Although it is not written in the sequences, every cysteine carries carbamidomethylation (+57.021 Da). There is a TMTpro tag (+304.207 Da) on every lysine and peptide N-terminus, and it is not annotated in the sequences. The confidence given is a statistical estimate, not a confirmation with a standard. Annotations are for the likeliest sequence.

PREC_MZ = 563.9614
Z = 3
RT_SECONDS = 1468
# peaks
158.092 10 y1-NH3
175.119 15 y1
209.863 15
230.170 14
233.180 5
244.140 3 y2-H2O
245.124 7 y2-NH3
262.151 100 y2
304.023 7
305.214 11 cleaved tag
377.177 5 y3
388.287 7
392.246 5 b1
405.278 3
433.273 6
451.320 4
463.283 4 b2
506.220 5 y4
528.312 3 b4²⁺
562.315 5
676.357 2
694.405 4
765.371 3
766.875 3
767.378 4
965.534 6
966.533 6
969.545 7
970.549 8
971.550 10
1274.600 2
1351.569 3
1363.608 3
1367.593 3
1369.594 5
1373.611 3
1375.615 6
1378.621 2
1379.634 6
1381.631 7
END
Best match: SACKEEDSR
Match confidence: confident
Modifications: only the fixed ones; Theoretical neutral mass: 1688.8649 Da; Intensity explained: 51%; Cleavages seen: 7 of 8; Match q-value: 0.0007; Order taken from the database: C3-K4

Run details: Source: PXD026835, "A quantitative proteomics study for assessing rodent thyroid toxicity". Species sampled: Rattus norvegicus. Sample conditions: strain: Wistar (RjHan:WI), male; material: liver; fraction: 2. The protease used was trypsin. Note that the data were acquired on Q Exactive HF with HCD fragmentation.